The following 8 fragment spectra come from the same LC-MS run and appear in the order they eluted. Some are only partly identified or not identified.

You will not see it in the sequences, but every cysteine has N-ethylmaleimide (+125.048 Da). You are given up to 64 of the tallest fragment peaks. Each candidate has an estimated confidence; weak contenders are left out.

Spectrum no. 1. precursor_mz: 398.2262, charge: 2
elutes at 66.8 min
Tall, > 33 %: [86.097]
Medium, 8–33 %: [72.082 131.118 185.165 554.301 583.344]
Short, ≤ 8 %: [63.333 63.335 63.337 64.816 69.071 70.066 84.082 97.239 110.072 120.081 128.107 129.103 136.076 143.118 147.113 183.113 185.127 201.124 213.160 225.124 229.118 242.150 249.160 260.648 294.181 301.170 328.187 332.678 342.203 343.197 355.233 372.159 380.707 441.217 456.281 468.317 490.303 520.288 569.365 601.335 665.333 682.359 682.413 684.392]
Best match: unassigned

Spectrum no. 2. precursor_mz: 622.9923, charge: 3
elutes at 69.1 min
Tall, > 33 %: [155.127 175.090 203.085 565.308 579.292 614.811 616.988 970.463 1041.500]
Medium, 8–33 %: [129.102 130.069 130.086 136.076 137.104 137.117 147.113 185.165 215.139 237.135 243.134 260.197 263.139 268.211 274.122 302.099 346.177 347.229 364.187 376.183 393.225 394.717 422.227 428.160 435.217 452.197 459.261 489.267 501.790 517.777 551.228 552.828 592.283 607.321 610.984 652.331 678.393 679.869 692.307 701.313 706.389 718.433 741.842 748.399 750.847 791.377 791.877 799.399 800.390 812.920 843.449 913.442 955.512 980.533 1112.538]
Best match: ELEHHLQFDHDVVLK(+8.01) (0.99)
Theoretical neutral mass: 1865.9515 Da | Intensity explained: 33% | Organism: Drosophila melanogaster | Order taken from the database: E1-L2, H5-Q7, F8-D9, H10-D11
Peak labels: {"y1": 155.127, "y2": 268.211, "y6": 718.433, "y8": 980.533, "y11^2": 679.869, "y12^2": 748.399, "y13^2": 812.920, "b2": 243.134, "b11^2": 701.313, "b12^2": 750.847, "y1-18": 137.117, "b7-18^2": 435.217, "b11-18^2": 692.307, "b12-18^2": 741.842, "b13-18^2": 791.377, "a2": 215.139, "prec-18^3": 616.988, "b13-18^2 M+1": 791.877}

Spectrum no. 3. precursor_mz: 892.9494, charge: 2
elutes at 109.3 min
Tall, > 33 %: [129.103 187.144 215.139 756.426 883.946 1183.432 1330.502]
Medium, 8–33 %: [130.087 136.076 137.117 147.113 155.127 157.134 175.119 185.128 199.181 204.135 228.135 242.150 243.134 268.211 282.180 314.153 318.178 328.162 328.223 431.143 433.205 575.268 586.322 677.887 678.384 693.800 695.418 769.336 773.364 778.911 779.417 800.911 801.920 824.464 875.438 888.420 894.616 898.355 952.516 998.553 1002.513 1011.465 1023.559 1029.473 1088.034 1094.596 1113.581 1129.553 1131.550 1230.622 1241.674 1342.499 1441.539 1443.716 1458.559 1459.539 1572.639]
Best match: (+42.01)-ADSDLKDLEPLIDNGK (0.85)
Theoretical neutral mass: 1783.8840 Da | Intensity explained: 35% | Organism: Drosophila melanogaster | Order taken from the database: A1-D2, S3-D4, L8-E9, P10-I12
Peak labels: {"y1": 147.113, "y2": 204.135, "y3": 318.178, "y4": 433.205, "y7": 756.426, "y9": 998.553, "y10": 1113.581, "y11": 1241.674, "y12^2": 677.887, "y14^2": 778.911, "b4": 431.143, "b9": 1029.473, "y1-18": 129.103, "y1-17": 130.087, "b7-18": 769.336, "b9-18": 1011.465, "prec-18^2": 883.946, "y12^2 M+1": 678.384, "y14^2 M+1": 779.417}

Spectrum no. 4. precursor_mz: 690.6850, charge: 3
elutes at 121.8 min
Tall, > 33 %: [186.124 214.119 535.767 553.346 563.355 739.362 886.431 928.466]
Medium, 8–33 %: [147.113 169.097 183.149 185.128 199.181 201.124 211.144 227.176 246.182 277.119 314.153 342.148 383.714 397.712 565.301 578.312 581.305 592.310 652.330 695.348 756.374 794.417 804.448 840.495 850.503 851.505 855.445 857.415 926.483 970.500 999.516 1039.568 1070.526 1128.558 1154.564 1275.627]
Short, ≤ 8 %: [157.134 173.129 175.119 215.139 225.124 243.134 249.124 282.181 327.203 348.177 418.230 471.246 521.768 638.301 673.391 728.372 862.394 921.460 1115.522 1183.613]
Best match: NVTKDHVFEIFSSFGDVK as its M+1 isotope (0.99)
Theoretical neutral mass: 2068.0266 Da | Intensity explained: 62% | Organism: Drosophila melanogaster | Order taken from the database: N1-V2, T3-D5, G15-D16
Peak labels: {"y1": 147.113, "y2": 246.182, "y4": 418.230, "y5": 565.301, "y6": 652.330, "y7": 739.362, "y8": 886.431, "y9": 999.516, "y10": 1128.558, "y11": 1275.627, "y13^2": 756.374, "y16^2": 928.466, "b2": 214.119, "b6": 695.348, "b6^2": 348.177, "b7": 794.417, "b7^2": 397.712, "b8^2": 471.246, "b9": 1070.526, "b9^2": 535.767, "b10": 1183.613, "b10^2": 592.310, "a2": 186.124, "int(VT-28)": 173.129, "int(VT)": 201.124, "int(EI-28)": 215.139, "int(EI-18)": 225.124, "int(EI)": 243.134, "int(FE-28)": 249.124, "int(FE)": 277.119}

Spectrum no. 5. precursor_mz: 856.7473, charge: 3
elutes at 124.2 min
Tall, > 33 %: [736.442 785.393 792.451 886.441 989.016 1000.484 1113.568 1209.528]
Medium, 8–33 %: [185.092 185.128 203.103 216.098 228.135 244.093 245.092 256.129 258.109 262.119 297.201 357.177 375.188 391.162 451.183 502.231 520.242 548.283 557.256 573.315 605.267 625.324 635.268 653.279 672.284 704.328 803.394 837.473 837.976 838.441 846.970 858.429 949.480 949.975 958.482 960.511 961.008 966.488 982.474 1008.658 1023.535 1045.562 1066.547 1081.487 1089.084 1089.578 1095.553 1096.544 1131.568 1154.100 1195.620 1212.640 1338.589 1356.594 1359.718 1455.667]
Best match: TTATYDPTTQEFVINTPDFEAAK(+8.01) (0.99)
Theoretical neutral mass: 2567.2159 Da | Intensity explained: 56% | Order taken from the database: A3-T4, Y5-D6, P7-E11, P17-D18, F19-E20, A21-K23
Peak labels: {"y3": 297.201, "y5": 573.315, "y7": 785.393, "y8": 886.441, "y9": 1000.484, "y10": 1113.568, "y11": 1212.640, "y17^2": 958.482, "b2": 203.103, "b4": 375.188, "b6": 653.279, "b11": 1209.528, "b12": 1356.594, "b13": 1455.667, "y9-18": 982.474, "y10-18": 1095.553, "y10-17": 1096.544, "y10-18^2": 548.283, "y11-17": 1195.620, "y17-18^2": 949.480, "y17-17^2": 949.975, "b2-18": 185.092, "b3-18": 256.129, "b4-18": 357.177, "b5-18": 520.242, "b6-18": 635.268, "b12-18": 1338.589, "int(NT)": 216.098, "int(IN)": 228.135, "int(QE)": 258.109, "int(ATYD)": 451.183, "int(PTTQE)": 557.256, "int(PTTQEF)": 704.328}

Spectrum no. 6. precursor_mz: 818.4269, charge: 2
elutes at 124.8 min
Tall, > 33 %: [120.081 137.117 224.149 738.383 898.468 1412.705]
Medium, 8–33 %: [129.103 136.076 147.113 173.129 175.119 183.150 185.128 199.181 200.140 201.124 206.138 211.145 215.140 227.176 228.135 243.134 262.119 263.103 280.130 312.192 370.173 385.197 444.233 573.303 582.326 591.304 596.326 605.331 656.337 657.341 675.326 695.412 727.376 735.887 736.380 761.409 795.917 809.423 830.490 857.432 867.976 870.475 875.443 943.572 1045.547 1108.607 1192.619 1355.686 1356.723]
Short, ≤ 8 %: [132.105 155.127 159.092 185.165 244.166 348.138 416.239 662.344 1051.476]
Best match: SK(+8.01)GYFAVHPLTFNF (0.99)
Theoretical neutral mass: 1634.8337 Da | Intensity explained: 57% | Organism: Drosophila melanogaster | Order taken from the database: S1-K2, P9-L10
Peak labels: {"y2": 280.130, "y6": 738.383, "y7": 875.443, "y9": 1045.547, "y10": 1192.619, "y11": 1355.686, "y12": 1412.705, "b2": 224.149, "b4": 444.233, "b5": 591.304, "b6": 662.344, "b7": 761.409, "b8": 898.468, "b10": 1108.607, "b11^2": 605.331, "b12": 1356.723, "b13^2": 735.887, "y2-18": 262.119, "y2-17": 263.103, "y7-18": 857.432, "b2-18": 206.138, "b11-18^2": 596.326, "b13-17^2": 727.376, "a4": 416.239, "a8": 870.475, "prec-18^2": 809.423, "int(PL-28)": 183.150, "int(PL)": 211.145, "int(LT)": 215.140, "int(PLT)": 312.192, "int(PLTFN)": 573.303, "imm F": 120.081, "imm Y": 136.076}

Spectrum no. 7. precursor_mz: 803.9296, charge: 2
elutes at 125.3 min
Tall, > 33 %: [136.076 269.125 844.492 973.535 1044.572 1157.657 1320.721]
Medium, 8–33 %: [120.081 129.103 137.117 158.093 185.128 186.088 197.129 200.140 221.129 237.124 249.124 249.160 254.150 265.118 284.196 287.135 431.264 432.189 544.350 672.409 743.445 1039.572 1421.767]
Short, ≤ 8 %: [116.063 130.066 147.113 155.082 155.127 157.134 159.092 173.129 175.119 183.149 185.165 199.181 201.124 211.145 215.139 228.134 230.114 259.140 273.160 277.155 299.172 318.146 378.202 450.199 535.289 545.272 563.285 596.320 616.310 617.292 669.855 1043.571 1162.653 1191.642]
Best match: NATYLAETAQIFVR(+10.01) (0.99)
Theoretical neutral mass: 1605.8390 Da | Intensity explained: 75% | Organism: Drosophila melanogaster | Order taken from the database: N1-A2
Peak labels: {"y1": 185.128, "y2": 284.196, "y3": 431.264, "y4": 544.350, "y5": 672.409, "y6": 743.445, "y7": 844.492, "y8": 973.535, "y9": 1044.572, "y10": 1157.657, "y11": 1320.721, "y12": 1421.767, "b2": 186.088, "b3": 287.135, "b4": 450.199, "b5": 563.285, "b3-18": 269.125, "b4-18": 432.189, "b5-18": 545.272, "b6-18": 616.310, "b6-17": 617.292, "a2": 158.093, "a3": 259.140, "a5": 535.289, "int(TY-28)": 237.124, "int(YL-28)": 249.160, "int(TY)": 265.118, "int(YL)": 277.155, "int(TYL)": 378.202, "imm F": 120.081, "imm Y": 136.076}

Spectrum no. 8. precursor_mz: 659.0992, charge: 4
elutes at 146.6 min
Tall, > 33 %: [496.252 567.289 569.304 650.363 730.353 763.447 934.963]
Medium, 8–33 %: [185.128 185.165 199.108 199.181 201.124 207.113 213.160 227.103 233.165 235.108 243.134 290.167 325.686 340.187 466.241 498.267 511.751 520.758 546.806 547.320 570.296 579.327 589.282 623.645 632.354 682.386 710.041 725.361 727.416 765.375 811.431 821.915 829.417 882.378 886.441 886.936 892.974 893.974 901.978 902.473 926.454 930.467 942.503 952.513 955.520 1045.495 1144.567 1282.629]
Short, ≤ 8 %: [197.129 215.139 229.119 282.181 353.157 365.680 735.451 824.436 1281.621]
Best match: HSQLLALPELFTHVDTVYAGTYR as its M+2 isotope (0.99)
Theoretical neutral mass: 2630.3493 Da | Intensity explained: 72% | Organism: Drosophila melanogaster | Order taken from the database: H1-Q3, F11-T12, G20-R23
Peak labels: {"y4": 496.252, "y5": 567.289, "y6": 730.353, "y6^2": 365.680, "y7": 829.417, "y8": 930.467, "y9": 1045.495, "y10": 1144.567, "y11": 1281.621, "y13^2": 765.375, "y14^2": 821.915, "y15^2": 886.441, "y16^2": 934.963, "y16^3": 623.645, "b3": 353.157, "b4": 466.241, "b5": 579.327, "b5^2": 290.167, "b6": 650.363, "b6^2": 325.686, "b7": 763.447, "b16^2": 901.978, "y16-17^2": 926.454, "b6-18": 632.354, "b16-18^2": 892.974, "b17-18^2": 942.503, "a7": 735.451, "int(LA)": 185.128, "int(PE-28)": 199.108, "int(TV)": 201.124, "int(YA-28)": 207.113, "int(EL-28)": 215.139, "int(PE)": 227.103, "int(YA)": 235.108, "int(EL)": 243.134, "int(ALP)": 282.181, "int(LPE)": 340.187, "int(PELFTH)": 725.361, "y15^2 M+1": 886.936, "b16^2 M+1": 902.473, "y11 M+1": 1282.629}

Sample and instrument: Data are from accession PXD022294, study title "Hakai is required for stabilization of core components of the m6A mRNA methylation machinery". The material is from Drosophila melanogaster. The digesting enzyme was trypsin. The mass spectrometer used was Q Exactive Plus, with HCD as the fragmentation method.